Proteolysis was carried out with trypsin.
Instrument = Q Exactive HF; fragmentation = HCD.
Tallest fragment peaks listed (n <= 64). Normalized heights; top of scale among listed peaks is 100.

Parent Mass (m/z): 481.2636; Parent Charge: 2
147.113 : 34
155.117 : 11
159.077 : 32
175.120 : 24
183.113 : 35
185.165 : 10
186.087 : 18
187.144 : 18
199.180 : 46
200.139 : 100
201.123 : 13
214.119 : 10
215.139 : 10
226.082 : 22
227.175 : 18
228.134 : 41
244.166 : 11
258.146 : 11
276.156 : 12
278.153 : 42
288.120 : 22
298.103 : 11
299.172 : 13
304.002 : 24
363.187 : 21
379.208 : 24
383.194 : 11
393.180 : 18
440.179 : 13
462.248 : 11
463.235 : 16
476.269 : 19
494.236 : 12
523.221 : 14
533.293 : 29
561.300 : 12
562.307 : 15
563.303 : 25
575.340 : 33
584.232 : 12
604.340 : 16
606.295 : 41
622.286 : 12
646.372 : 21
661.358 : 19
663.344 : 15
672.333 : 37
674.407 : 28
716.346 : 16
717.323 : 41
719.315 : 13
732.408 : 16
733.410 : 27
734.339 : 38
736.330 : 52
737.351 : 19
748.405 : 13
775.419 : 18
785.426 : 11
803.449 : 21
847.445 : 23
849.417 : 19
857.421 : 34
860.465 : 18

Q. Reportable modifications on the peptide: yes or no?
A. No, none to report.

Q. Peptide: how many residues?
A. 9 amino acid residues.

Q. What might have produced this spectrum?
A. TGEVVISEK - near certain

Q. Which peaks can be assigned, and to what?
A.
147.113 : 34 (y1)
155.117 : 11 (?)
159.077 : 32 (b2)
175.120 : 24 (?)
183.113 : 35 (?)
185.165 : 10 (?)
186.087 : 18 (?)
187.144 : 18 (?)
199.180 : 46 (?)
200.139 : 100 (?)
201.123 : 13 (?)
214.119 : 10 (?)
215.139 : 10 (?)
226.082 : 22 (?)
227.175 : 18 (?)
228.134 : 41 (?)
244.166 : 11 (?)
258.146 : 11 (y2-18)
276.156 : 12 (y2)
278.153 : 42 (?)
288.120 : 22 (b3)
298.103 : 11 (?)
299.172 : 13 (?)
304.002 : 24 (?)
363.187 : 21 (y3)
379.208 : 24 (?)
383.194 : 11 (?)
393.180 : 18 (?)
440.179 : 13 (?)
462.248 : 11 (?)
463.235 : 16 (?)
476.269 : 19 (y4)
494.236 : 12 (?)
523.221 : 14 (?)
533.293 : 29 (?)
561.300 : 12 (?)
562.307 : 15 (?)
563.303 : 25 (?)
575.340 : 33 (y5)
584.232 : 12 (?)
604.340 : 16 (?)
606.295 : 41 (?)
622.286 : 12 (?)
646.372 : 21 (?)
661.358 : 19 (?)
663.344 : 15 (?)
672.333 : 37 (?)
674.407 : 28 (y6)
716.346 : 16 (?)
717.323 : 41 (?)
719.315 : 13 (?)
732.408 : 16 (?)
733.410 : 27 (?)
734.339 : 38 (?)
736.330 : 52 (?)
737.351 : 19 (?)
748.405 : 13 (?)
775.419 : 18 (?)
785.426 : 11 (?)
803.449 : 21 (y7)
847.445 : 23 (?)
849.417 : 19 (?)
857.421 : 34 (?)
860.465 : 18 (y8)
Likely also present: ILNVDNM[+15.9949]K (2+, m/z 481.75): 227.175 -> b2 | 523.221 -> y4 | 622.286 -> y5 | 736.330 -> y6 | 849.417 -> y7